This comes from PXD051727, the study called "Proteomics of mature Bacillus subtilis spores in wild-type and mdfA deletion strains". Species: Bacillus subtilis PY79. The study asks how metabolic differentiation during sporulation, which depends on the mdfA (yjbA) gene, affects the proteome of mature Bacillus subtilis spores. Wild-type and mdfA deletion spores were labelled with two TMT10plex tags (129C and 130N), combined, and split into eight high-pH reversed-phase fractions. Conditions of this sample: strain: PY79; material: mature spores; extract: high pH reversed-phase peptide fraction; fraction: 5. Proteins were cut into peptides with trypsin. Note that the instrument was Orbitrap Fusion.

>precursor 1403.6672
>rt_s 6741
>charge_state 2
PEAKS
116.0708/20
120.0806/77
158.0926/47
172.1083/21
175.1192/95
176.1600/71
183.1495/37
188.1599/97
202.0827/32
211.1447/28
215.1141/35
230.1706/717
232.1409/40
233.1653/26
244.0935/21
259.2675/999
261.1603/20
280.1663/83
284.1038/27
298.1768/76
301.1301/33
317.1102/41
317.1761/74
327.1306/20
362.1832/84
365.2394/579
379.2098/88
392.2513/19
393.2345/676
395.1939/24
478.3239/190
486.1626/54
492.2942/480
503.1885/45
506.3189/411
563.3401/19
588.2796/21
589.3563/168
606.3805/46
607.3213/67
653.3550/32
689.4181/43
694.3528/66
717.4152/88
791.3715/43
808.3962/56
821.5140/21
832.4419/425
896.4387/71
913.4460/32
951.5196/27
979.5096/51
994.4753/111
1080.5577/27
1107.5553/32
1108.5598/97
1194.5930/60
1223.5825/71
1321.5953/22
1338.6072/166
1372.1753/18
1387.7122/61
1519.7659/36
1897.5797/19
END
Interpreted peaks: 175.1192 [y1 +R], 232.1409 [y2 +G], 379.2098 [y3 +F], 492.2942 [y4 +I], 607.3213 [y5 +D], 694.3528 [y6 +S], 808.3962 [y7 +N], 994.4753 [y8 +W], 1107.5553 [y9 +I], 1194.5930 [y10 +S], 1519.7659 [y13 +DPL], 393.2345 [b1 +[TMT6plex]-Y], 506.3189 [b2 +L], 653.3550 [b3 +M[Oxidation]], 896.4387 [b5 +QD], 158.0926 [y1-NH3], 215.1141 [y2-NH3], 362.1832 [y3-NH3], 791.3715 [y7-NH3], 1387.7122 [y12-NH3], 589.3563 [b3-CH4SO], 717.4152 [b4-CH4SO], 832.4419 [b5-CH4SO], 979.5096 [b6-CH4SO], 1108.5598 [b7-CH4SO], 1223.5825 [b8-CH4SO], 1338.6072 [b9-CH4SO], 365.2394 [a1], 478.3239 [a2], 183.1495 [int(PL-CO)], 202.0827 [int(NS)], 211.1447 [int(PL)], 233.1653 [int(IF-CO)], 244.0935 [int(QD)], 261.1603 [int(IF)], 280.1663 [int(PLS-H2O)], 298.1768 [int(PLS)], 301.1301 [int(WN)], 317.1102 [int(NSD)], 503.1885 [int(WNSD)], 120.0806 [imm F], 230.1706 [tag ion]
Rank 1: [TMT6plex]-YLM[Oxidation]QDFEDDPLSIWNSDIFGR
Estimated confidence: 0.99
Elemental formula: C124[13C]4H185N28[15N]O40S; Theoretical neutral mass: 2805.3159 Da; Organism: Bacillus subtilis; Measured neutral mass: 2805.320 Da; Residues the ladder does not order: Q4-D5, F6-D8, D9-L11